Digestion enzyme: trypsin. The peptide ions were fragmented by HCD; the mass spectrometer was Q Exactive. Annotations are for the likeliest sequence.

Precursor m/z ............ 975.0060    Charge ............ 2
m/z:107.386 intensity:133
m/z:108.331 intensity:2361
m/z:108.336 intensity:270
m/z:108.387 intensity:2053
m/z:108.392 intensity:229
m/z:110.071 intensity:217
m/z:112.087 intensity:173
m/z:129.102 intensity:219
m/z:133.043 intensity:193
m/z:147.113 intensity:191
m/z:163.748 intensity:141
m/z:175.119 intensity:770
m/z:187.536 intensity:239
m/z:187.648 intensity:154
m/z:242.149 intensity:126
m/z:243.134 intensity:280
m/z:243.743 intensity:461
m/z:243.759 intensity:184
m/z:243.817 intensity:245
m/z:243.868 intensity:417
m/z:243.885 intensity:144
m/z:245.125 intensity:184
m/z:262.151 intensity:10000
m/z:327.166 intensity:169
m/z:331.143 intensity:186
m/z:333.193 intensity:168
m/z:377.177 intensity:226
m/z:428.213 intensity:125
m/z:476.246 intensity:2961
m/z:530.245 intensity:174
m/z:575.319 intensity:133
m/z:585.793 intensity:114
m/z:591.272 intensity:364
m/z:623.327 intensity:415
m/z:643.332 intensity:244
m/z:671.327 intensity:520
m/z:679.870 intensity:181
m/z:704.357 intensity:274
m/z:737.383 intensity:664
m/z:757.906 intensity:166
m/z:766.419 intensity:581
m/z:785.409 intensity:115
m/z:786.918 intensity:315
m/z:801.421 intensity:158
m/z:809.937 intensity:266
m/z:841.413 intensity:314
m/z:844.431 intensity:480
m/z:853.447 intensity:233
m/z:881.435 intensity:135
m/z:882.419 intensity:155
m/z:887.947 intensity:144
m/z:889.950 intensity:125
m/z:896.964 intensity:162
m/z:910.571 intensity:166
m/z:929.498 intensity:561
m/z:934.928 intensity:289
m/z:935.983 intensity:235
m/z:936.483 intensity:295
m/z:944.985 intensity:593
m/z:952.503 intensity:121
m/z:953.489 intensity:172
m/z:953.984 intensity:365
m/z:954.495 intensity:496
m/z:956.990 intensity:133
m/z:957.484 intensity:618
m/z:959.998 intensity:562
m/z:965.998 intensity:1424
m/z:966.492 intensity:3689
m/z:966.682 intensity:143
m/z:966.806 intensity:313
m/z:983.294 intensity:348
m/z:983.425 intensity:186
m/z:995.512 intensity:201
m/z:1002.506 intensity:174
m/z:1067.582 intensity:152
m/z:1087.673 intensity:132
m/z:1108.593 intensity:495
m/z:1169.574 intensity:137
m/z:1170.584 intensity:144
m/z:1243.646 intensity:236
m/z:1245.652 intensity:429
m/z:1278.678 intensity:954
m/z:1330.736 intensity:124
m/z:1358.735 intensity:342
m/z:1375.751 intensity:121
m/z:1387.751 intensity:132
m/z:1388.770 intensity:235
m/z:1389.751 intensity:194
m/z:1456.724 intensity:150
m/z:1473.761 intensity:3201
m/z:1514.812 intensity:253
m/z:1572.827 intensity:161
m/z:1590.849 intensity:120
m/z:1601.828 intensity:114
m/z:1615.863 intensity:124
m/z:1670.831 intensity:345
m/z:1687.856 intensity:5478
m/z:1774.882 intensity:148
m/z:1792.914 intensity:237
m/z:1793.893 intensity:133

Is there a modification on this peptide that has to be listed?
Yes. To report: carbamidomethylation on C3.

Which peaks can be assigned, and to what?
imm(H) = 110.071, imm(R-NH3) = 112.087, imm(C(cam)) = 133.043, y1 = 175.119, y2-NH3 = 245.125, y2 = 262.151, b3 = 331.143, y3 = 377.177, y4 = 476.246, y5 = 591.272, b11^2 = 623.327, a6 = 643.332, b6 = 671.327, b12^2 = 679.870, y6 = 704.357, b13^2 = 737.383, y13-NH3^2 = 757.906, y13^2 = 766.419, b14^2 = 786.918, y14-NH3^2 = 801.421, y14^2 = 809.937, y7 = 841.413, b15^2 = 844.431, y15-NH3^2 = 881.435, b8 = 882.419, b16^2 = 887.947, y15^2 = 889.950, y8-H2O = 936.483, y8 = 954.495, precursor-H2O^2 = 965.998, precursor-NH3^2 = 966.492, b9 = 995.512, y9 = 1067.582, b10 = 1108.593, b11 = 1245.652, y11 = 1278.678, a12 = 1330.736, b12 = 1358.735, b13-NH3 = 1456.724, b13 = 1473.761, y13-NH3 = 1514.812, b14 = 1572.827, y14-NH3 = 1601.828, b15-NH3 = 1670.831, b15 = 1687.856, b16 = 1774.882

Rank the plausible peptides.
GLC[Carbamidomethyl]SPRPNILHLDVDSR
Confidence: confident, 99%
Also possible: none found

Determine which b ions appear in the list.
b3, b6, b8, b9, b10, b11, b12, b13, b14, b15 and b16.

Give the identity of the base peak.
The ion y2 accounts for m/z 262.151: the last 2 residues (SR), charge 1+.

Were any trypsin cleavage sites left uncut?
Count: 0.